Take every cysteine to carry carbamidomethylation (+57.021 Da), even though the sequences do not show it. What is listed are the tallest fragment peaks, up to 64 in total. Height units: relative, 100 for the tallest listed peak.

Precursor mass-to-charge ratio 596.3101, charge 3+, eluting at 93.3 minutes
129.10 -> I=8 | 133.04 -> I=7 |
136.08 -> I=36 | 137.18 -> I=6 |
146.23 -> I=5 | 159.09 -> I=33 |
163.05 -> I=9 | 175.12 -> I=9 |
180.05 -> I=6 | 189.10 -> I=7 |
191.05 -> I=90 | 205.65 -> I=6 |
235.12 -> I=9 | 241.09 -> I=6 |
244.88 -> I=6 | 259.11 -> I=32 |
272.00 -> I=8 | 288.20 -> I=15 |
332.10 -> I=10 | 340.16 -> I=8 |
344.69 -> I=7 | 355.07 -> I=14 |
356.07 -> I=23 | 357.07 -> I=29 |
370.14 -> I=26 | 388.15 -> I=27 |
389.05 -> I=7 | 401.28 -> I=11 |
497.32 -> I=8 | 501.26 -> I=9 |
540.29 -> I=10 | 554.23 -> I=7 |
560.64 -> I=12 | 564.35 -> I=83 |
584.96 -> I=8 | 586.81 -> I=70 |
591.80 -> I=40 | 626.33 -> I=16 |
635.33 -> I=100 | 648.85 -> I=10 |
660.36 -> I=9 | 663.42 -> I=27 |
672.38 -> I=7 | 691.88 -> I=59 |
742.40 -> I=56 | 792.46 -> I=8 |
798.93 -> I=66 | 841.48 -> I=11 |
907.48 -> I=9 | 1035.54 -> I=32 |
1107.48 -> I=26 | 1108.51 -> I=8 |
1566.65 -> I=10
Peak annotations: 136.08 is immonium Y, 163.05 is a1, 175.12 is y1, 191.05 is b1, 235.12 is internal-PH, 288.20 is y2, 401.28 is y3, 564.35 is y4, 586.81 is y10^2+, 626.33 is y11-H2O^2+, 635.33 is y11^2+, 663.42 is y5, 691.88 is y12^2+, 742.40 is y13^2+, 792.46 is y6, 798.93 is y14^2+, 907.48 is y7, 1035.54 is y9
Hits: {"(+43.01)-M(+15.99)LTLPHGADEVYILR": 0.99}
Modified residues: carbamylation on the N-terminus and oxidation on M1
Formula: C79H127N21O24S
Monoisotopic mass: 1785.9084 Da
Explained intensity: 61%
Backbone bonds with an ion: 13 of 14
Protein: Zinc finger protein 644 (ZNF644, Q9H582)
Organism: Homo sapiens

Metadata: Derived from Homo sapiens. Experimental condition: strain: U2OS; treatment: hydroxyurea; time: 2 h; extract: His10-SUMO-2 conjugate purification (denaturing). Proteolytic enzyme: trypsin. The method of fragmentation was HCD.